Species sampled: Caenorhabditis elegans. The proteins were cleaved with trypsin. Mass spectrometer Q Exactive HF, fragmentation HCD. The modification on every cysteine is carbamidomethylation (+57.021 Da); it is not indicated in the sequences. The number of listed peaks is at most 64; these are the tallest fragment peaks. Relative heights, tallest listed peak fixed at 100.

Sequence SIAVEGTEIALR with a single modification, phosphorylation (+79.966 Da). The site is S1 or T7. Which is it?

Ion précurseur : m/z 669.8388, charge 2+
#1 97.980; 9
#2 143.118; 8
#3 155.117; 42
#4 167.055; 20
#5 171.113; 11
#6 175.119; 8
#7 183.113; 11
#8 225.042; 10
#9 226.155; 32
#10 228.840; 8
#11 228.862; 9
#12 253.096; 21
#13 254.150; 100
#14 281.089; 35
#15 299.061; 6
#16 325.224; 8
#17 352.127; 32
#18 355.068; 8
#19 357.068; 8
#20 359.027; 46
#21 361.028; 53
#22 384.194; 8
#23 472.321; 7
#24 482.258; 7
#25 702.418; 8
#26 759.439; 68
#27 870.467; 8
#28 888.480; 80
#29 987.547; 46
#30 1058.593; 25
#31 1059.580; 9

The modified site is S1, giving S(ph)IAVEGTEIALR. A fit to y7 at 759.439, y8 at 888.480 and y9 at 987.547 is obtained with S1 and not with T7.

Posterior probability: 99%
Fragment assignments: y1 +R (175.12), y4 +IAL (472.32), y6 +TE (702.42), y7 +G (759.44), y8 +E (888.48), y9 +V (987.55), y10 +A (1058.59), b2 +S(ph)I (281.09), b3 +A (352.13), y8-H2O (870.47), b2-H3PO4 (183.11), b3-H3PO4 (254.15), b5-H3PO4 (482.26), a2 (253.10), int AV-CO (143.12), int AV (171.11)